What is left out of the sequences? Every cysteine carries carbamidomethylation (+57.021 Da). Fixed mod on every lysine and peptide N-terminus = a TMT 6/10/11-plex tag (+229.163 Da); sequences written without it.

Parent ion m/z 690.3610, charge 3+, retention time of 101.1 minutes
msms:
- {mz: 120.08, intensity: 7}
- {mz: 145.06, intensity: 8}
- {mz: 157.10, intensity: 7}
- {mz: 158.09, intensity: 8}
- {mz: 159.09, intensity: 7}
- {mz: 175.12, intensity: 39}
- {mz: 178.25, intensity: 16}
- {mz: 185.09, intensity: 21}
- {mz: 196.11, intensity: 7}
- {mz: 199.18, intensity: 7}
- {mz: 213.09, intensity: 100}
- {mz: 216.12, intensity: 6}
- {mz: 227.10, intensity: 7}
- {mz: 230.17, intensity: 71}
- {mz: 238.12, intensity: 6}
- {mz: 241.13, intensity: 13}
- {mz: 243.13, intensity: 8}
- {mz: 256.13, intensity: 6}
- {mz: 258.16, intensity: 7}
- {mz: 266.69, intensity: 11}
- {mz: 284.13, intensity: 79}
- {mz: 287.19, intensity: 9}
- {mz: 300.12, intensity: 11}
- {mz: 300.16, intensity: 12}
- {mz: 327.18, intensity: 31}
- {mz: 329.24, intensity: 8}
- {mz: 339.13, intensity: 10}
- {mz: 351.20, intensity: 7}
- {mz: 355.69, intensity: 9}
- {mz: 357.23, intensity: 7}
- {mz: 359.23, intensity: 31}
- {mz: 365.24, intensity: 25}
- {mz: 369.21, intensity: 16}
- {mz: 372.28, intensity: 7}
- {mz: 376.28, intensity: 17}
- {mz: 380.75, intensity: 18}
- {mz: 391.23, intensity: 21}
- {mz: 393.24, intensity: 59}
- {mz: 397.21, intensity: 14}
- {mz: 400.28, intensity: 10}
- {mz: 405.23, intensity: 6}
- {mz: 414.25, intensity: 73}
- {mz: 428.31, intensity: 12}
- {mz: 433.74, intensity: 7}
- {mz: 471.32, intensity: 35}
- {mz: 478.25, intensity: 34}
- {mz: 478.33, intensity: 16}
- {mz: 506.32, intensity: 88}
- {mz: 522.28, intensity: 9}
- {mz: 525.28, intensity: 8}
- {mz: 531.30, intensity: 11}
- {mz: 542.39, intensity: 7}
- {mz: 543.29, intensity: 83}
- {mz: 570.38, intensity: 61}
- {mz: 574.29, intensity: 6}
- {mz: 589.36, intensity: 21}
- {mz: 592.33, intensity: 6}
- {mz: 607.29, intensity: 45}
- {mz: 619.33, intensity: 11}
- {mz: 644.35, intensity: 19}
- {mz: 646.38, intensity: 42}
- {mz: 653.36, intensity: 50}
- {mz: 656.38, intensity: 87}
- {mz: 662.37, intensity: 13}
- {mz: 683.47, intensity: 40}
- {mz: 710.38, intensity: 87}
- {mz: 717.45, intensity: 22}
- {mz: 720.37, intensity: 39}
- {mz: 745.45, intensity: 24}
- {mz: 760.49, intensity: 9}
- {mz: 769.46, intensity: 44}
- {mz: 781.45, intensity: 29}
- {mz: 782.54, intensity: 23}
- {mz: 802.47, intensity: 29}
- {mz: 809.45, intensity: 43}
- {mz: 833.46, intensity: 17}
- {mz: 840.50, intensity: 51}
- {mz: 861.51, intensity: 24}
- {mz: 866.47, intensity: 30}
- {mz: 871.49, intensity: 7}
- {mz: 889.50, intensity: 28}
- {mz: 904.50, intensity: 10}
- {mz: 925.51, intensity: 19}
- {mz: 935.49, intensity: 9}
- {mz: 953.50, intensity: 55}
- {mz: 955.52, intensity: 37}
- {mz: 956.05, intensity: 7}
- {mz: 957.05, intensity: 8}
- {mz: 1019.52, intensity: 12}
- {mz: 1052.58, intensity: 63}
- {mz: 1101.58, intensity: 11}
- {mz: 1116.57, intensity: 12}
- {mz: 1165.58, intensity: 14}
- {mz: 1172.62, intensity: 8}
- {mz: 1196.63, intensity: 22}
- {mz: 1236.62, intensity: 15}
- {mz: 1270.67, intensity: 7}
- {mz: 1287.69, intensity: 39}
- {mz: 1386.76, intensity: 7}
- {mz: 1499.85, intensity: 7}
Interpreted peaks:
mz,ion
506.32,b2
656.38,y6-64
710.38,b4
543.29,y5-64
284.13,internal PDA
414.25,y4-64
230.17,intact tag
1052.58,y10-64
393.24,b1
953.50,b7
840.50,y8-64
653.36,b3
607.29,y5
769.46,y7-64
809.45,b5
646.38,b4-64
175.12,y1
720.37,y6
955.52,y9-64
478.25,y4
866.47,b6
781.45,a5
802.47,b6-64
889.50,b7-64
365.24,a1
745.45,b5-64
1196.63,y12-64
589.36,b3-64
925.51,a7
833.46,y7
478.33,a2
1236.62,b10
397.21,internal PDAL
1165.58,b9
300.16,internal DAL
1116.57,y10
1019.52,y9
300.12,internal SPD
1101.58,b9-64
904.50,y8
935.49,b7-18
158.09,y1-17
1172.62,b10-64
258.16,y2-64
357.23,y3-64
Best hit: YLM(+15.99)GVGSPDALIEGVM(+15.99)R (confident, 99%)
PTMs: oxidation on M3 and oxidation on M16
Calculated monoisotopic mass: 2068.0536 Da
Precursor mass error: +3.7 ppm
Bond coverage: 14 of 16
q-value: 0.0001
Observed mass: 2068.061 Da
Residues the ladder does not order: G14-M16

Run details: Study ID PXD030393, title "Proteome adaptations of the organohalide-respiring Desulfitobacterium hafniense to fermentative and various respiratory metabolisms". Sample organism: Desulfitobacterium hafniense DCB-2. Recorded for this sample: strain: DCB-2; material: cells; extract: OFF-Gel peptide fraction; fraction: 01. Protease for the digest: trypsin. Spectra were acquired by HCD fragmentation; the instrument was Orbitrap Fusion Lumos.